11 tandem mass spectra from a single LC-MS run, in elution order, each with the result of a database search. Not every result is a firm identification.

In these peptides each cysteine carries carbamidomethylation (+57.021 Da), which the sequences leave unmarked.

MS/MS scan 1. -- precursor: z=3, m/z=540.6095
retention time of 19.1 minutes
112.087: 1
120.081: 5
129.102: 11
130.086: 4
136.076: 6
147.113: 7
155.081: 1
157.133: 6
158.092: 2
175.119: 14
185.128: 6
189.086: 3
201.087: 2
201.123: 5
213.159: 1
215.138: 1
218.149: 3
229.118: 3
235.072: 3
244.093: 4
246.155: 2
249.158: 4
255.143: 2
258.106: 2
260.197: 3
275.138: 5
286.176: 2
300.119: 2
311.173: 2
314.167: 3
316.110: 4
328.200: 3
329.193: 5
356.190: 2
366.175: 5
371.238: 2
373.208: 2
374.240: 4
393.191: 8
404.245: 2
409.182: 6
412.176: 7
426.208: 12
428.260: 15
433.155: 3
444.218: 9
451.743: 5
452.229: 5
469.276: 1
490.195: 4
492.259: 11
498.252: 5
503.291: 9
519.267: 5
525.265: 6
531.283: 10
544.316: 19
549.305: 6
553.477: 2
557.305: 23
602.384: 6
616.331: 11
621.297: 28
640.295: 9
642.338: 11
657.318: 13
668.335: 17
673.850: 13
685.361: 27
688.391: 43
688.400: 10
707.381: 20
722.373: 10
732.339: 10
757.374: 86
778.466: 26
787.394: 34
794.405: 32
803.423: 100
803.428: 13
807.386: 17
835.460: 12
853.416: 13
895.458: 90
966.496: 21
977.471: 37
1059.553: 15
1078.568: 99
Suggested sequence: KVAEDVDLQEVAM[Oxidation]R isolated at M+1
Confidence in the match: high
Labelled peaks:
| m/z | ion |
|---|---|
| 112.087 | R-NH3 immonium |
| 158.092 | y1-NH3 |
| 175.119 | y1 |
| 329.193 | y3-CH4SO |
| 366.175 | y6-H2O^2 |
| 393.191 | y3 |
| 428.260 | y4-CH4SO |
| 492.259 | y4 |
| 525.265 | b5-H2O |
| 557.305 | y5-CH4SO |
| 621.297 | y5 |
| 685.361 | y6-CH4SO |
| 732.339 | y6-NH3 |
| 757.374 | b7 |
| 977.471 | y8 |

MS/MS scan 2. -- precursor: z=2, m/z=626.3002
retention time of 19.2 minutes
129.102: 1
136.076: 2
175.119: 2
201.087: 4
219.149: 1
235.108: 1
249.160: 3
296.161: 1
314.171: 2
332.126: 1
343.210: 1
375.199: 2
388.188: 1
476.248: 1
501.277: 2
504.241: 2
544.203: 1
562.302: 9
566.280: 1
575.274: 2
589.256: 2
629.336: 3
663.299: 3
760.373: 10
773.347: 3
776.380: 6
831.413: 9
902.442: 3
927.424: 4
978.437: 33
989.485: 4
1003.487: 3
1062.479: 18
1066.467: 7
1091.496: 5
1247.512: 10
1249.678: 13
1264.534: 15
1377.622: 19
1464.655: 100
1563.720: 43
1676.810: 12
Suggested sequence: DFSAAMQSAPAR
Confidence in the match: high
Labelled peaks:
| m/z | ion |
|---|---|
| 175.119 | y1 |
| 235.108 | a2 |
| 332.126 | b3-H2O |
| 343.210 | y3 |
| 501.277 | y5 |
| 629.336 | y6 |
| 760.373 | y7 |
| 831.413 | y8 |
| 902.442 | y9 |
| 989.485 | y10 |

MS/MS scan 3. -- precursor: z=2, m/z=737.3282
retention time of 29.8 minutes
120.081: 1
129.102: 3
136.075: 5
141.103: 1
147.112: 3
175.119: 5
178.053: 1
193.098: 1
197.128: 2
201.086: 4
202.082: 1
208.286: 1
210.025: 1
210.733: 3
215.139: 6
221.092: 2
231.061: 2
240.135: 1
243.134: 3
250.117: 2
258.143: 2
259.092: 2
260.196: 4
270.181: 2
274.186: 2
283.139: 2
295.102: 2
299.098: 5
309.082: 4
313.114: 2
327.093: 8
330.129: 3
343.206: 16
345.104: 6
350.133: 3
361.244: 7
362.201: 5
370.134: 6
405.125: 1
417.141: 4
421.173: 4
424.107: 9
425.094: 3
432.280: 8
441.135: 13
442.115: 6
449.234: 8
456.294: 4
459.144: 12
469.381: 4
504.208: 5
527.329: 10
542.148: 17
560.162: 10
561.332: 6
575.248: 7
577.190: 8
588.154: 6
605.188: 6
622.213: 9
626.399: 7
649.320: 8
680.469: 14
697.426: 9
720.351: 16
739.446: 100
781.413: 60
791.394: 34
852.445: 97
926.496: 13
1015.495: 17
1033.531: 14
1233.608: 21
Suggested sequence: [Formyl]-DSNNYAGYEATLK
Confidence in the match: moderate
Could also be: DS[Formyl]NNYAGYEATLK - very low
Localization is not certain.
Labelled peaks (top candidate):
| m/z | ion |
|---|---|
| 129.102 | y1-H2O |
| 136.075 | Y immonium |
| 147.112 | y1 |
| 231.061 | b2 |
| 260.196 | y2 |
| 327.093 | b3-H2O |
| 345.104 | b3 |
| 350.133 | internal-GYE |
| 361.244 | y3 |
| 421.173 | internal-AGYE |
| 432.280 | y4 |
| 441.135 | b4-H2O |
| 442.115 | b4-NH3 |
| 459.144 | b4 |
| 605.188 | b5-NH3 |
| 622.213 | b5 |
| 781.413 | y7 |
| 852.445 | y8 |

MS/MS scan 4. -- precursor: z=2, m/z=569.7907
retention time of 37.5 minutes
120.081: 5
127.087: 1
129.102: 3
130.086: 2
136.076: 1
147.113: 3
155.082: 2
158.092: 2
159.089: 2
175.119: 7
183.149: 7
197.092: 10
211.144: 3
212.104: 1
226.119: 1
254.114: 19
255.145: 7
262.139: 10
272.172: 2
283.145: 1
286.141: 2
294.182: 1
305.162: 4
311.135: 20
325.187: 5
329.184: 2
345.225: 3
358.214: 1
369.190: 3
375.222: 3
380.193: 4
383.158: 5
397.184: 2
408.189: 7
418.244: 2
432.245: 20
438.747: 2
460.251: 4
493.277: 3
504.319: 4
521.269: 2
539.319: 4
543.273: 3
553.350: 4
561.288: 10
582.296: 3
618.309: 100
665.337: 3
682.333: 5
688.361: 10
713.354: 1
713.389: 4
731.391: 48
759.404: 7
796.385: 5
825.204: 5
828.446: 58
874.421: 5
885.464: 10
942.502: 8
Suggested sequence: VN[Ammonia-loss]GGPLGEGLDK
Confidence in the match: moderate
Labelled peaks:
| m/z | ion |
|---|---|
| 127.087 | internal-GP-CO |
| 129.102 | y1-H2O |
| 130.086 | y1-NH3 |
| 147.113 | y1 |
| 155.082 | internal-GP |
| 183.149 | internal-PL-CO |
| 197.092 | b2 |
| 211.144 | internal-PL |
| 212.104 | internal-GGP |
| 226.119 | a3 |
| 254.114 | b3 |
| 262.139 | y2 |
| 286.141 | internal-GLD |
| 311.135 | b4 |
| 325.187 | internal-GGPL |
| 375.222 | y3 |
| 380.193 | a5 |
| 408.189 | b5 |
| 432.245 | y4 |
| 493.277 | a6 |
| 521.269 | b6 |
| 543.273 | y5-H2O |
| 561.288 | y5 |
| 618.309 | y6 |
| 713.389 | y7-H2O |
| 731.391 | y7 |
| 828.446 | y8 |
| 885.464 | y9 |

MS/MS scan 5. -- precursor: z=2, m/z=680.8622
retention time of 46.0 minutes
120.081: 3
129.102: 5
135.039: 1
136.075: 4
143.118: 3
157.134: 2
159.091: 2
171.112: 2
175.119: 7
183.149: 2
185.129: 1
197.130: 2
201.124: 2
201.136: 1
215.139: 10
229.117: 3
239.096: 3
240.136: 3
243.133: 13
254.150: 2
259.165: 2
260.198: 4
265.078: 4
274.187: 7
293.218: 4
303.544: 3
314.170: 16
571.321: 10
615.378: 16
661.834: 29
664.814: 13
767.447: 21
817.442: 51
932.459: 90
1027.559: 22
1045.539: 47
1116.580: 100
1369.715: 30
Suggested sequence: LEALDSDLVEVR isolated at M+2
Confidence in the match: very high
Labelled peaks:
| m/z | ion |
|---|---|
| 157.134 | internal-AL-CO |
| 175.119 | y1 |
| 185.129 | internal-AL |
| 201.124 | internal-LD-CO |
| 215.139 | a2 |
| 229.117 | internal-LD |
| 243.133 | b2 |
| 274.187 | y2 |
| 314.170 | b3 |
| 615.378 | y5 |
| 817.442 | y7 |
| 932.459 | y8 |
| 1027.559 | y9-H2O |
| 1045.539 | y9 |
| 1116.580 | y10 |

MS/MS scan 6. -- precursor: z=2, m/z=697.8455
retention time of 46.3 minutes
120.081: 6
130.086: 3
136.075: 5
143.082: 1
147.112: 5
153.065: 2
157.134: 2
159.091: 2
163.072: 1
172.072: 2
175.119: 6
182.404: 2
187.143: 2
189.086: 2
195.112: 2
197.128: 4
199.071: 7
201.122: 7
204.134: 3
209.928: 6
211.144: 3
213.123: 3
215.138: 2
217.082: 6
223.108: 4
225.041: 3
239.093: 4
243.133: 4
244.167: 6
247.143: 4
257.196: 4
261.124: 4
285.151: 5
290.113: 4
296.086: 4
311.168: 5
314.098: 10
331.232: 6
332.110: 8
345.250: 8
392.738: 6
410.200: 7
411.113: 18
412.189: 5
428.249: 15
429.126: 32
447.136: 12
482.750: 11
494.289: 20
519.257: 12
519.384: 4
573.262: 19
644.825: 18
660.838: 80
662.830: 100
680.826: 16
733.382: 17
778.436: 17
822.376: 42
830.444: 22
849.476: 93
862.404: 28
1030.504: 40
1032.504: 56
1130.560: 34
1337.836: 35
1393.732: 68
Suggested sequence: [Formyl]-STDDVAGNLYAIK
Confidence in the match: high
Labelled peaks:
| m/z | ion |
|---|---|
| 130.086 | y1-NH3 |
| 136.075 | Y immonium |
| 147.112 | y1 |
| 189.086 | a2 |
| 199.071 | b2-H2O |
| 217.082 | b2 |
| 314.098 | b3-H2O |
| 331.232 | y3 |
| 332.110 | b3 |
| 429.126 | b4-H2O |
| 447.136 | b4 |
| 494.289 | y4 |
| 778.436 | y7 |
| 849.476 | y8 |

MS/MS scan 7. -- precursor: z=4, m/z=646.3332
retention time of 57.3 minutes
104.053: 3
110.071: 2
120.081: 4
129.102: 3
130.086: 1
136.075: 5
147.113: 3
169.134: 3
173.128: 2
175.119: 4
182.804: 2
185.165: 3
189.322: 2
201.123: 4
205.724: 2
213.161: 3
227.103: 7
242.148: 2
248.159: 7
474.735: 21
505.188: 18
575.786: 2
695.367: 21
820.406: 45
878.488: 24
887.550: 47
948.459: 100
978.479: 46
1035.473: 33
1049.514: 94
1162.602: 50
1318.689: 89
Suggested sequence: LVAYHEAGHALVGALMPEYDPVTK isolated at M+1
Confidence in the match: high
Labelled peaks:
| m/z | ion |
|---|---|
| 104.053 | M immonium |
| 110.071 | H immonium |
| 129.102 | y1-H2O |
| 130.086 | y1-NH3 |
| 136.075 | Y immonium |
| 147.113 | y1 |
| 173.128 | internal-VT-CO |
| 185.165 | a2 |
| 201.123 | internal-VT |
| 213.161 | b2 |
| 227.103 | internal-PE |
| 242.148 | internal-GAL |
| 248.159 | y2 |
| 474.735 | y8^2 |
| 695.367 | b14^2 |
| 948.459 | y8 |
| 978.479 | b9 |
| 1049.514 | b10 |
| 1162.602 | b11 |
| 1318.689 | b13 |

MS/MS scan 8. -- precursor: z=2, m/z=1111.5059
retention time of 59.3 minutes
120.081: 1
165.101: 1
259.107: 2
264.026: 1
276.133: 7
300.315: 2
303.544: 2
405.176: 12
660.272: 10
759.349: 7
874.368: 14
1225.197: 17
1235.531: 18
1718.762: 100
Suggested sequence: FQEVPETGVVFDDVAGCD[Dehydrated]GAK
Confidence in the match: very low
Labelled peaks:
| m/z | ion |
|---|---|
| 120.081 | F immonium |
| 259.107 | b2-NH3 |
| 276.133 | b2 |
| 405.176 | b3 |
| 660.272 | y7 |
| 759.349 | y8 |
| 874.368 | y9 |
| 1235.531 | y12 |
| 1718.762 | y17 |

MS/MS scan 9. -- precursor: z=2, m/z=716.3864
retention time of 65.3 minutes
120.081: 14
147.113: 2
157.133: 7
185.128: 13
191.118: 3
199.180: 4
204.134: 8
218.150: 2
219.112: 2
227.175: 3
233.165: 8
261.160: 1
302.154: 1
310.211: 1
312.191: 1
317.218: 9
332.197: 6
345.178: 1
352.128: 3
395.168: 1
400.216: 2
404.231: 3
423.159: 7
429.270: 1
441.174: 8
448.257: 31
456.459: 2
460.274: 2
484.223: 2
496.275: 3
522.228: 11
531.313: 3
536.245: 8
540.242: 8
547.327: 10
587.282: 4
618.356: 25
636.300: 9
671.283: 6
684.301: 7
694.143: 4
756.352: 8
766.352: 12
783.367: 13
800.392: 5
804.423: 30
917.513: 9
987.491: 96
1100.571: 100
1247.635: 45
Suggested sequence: IAFLD[Dehydrated]GNTAVMLGK
Confidence in the match: moderate
Could also be: IAFLDGNT[Dehydrated]AVMLGK - very low
Localization is not certain.
Labelled peaks (top candidate):
| m/z | ion |
|---|---|
| 120.081 | F immonium |
| 147.113 | y1 |
| 157.133 | a2 |
| 185.128 | b2 |
| 191.118 | internal-AF-CO |
| 204.134 | y2 |
| 219.112 | internal-AF |
| 233.165 | internal-FL-CO |
| 261.160 | internal-FL |
| 302.154 | internal-AVM |
| 317.218 | y3 |
| 332.197 | b3 |
| 448.257 | y4 |
| 547.327 | y5 |
| 987.491 | y10 |
| 1100.571 | y11 |
| 1247.635 | y12 |

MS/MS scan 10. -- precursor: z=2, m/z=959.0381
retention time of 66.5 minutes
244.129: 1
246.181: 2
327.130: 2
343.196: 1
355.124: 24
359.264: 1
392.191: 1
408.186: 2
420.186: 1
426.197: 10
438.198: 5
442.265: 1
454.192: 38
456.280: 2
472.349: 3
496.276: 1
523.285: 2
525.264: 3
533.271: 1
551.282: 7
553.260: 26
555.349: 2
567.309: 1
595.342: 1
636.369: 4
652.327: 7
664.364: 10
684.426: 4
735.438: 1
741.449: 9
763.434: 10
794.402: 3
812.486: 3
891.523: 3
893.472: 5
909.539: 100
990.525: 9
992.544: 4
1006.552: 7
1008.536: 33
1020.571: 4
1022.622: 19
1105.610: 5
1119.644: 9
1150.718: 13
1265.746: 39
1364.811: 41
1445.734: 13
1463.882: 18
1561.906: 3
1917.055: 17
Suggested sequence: AN[Ammonia-loss]GEVVVDKIPAGPDLIVK
Confidence in the match: moderate
Labelled peaks:
| m/z | ion |
|---|---|
| 244.129 | internal-DK |
| 246.181 | y2 |
| 327.130 | a4 |
| 343.196 | internal-VDK |
| 355.124 | b4 |
| 359.264 | y3 |
| 426.197 | a5 |
| 438.198 | internal-PAGPD |
| 442.265 | internal-VVDK |
| 454.192 | b5 |
| 456.280 | internal-VDKI |
| 472.349 | y4 |
| 525.264 | a6 |
| 551.282 | internal-PAGPDL |
| 553.260 | b6 |
| 652.327 | b7 |
| 684.426 | y6 |
| 741.449 | y7 |
| 812.486 | y8 |
| 891.523 | y9-H2O |
| 909.539 | y9 |
| 990.525 | b10-H2O |
| 1008.536 | b10 |
| 1022.622 | y10 |
| 1150.718 | y11 |
| 1265.746 | y12 |
| 1364.811 | y13 |
| 1445.734 | b15 |
| 1463.882 | y14 |
| 1917.055 | precursor |

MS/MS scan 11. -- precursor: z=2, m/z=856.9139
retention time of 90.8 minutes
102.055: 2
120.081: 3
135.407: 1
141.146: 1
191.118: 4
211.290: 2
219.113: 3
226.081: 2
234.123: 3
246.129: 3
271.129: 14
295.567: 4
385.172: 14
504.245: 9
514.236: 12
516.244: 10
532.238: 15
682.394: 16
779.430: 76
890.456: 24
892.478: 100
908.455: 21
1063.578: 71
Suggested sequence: [Formyl]-LENFCIEPTSFTVK
Confidence in the match: low
Labelled peaks:
| m/z | ion |
|---|---|
| 102.055 | E immonium |
| 120.081 | F immonium |
| 271.129 | b2 |
| 385.172 | b3 |
| 504.245 | a4 |
| 514.236 | b4-H2O |
| 532.238 | b4 |
| 779.430 | y7 |
| 890.456 | y8-H2O |

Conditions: Biological source: Chlamydomonas reinhardtii. Conditions of this sample: material: cells, membrane-enriched pellet; treatment: UV-B; time: 16 h; medium: High Salt Medium. Proteins were digested with trypsin. Acquisition was done on Q Exactive HF.